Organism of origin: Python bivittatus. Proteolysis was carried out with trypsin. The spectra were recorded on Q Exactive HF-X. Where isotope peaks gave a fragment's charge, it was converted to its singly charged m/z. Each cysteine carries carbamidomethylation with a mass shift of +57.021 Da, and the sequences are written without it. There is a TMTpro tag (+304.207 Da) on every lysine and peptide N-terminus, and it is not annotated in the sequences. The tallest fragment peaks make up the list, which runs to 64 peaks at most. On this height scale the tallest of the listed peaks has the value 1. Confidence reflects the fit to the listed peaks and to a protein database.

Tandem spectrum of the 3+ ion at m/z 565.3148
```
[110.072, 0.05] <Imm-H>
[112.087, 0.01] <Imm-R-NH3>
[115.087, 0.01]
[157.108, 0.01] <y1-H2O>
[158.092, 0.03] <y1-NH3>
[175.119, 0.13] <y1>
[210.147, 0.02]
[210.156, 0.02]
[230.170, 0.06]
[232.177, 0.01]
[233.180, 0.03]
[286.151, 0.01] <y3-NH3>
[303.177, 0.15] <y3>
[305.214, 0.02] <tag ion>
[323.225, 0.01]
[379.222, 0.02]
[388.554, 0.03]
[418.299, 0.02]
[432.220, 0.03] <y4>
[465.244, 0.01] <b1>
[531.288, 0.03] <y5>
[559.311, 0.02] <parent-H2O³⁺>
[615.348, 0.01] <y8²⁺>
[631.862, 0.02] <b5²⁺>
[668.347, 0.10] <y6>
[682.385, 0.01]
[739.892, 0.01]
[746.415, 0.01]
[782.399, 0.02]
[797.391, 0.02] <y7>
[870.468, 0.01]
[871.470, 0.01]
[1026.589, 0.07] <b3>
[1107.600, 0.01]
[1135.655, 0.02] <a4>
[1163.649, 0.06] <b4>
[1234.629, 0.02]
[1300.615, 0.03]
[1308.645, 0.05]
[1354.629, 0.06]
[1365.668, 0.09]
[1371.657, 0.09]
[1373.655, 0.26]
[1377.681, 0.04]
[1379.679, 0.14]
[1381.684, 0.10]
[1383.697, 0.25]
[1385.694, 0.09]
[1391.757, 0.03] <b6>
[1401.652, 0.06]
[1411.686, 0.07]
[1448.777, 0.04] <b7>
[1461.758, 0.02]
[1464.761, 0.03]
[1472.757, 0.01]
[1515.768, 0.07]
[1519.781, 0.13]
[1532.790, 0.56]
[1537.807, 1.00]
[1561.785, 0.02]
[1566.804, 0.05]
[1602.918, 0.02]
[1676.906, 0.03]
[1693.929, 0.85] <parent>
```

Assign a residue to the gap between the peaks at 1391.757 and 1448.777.
The step is 57.020; glycine (G) has residue mass 57.021 and matches it.

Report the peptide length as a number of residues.
The peptide is 9 residues long.

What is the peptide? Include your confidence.
CKEHVEGAR
Confidence: secure

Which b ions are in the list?
b1, b3, b4, b5, b6 and b7.

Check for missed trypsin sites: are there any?
The count is 1, after K2.

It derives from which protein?
Laminin subunit beta-1 (LOC103062972, A0A9F2WH13), residues 435 to 443.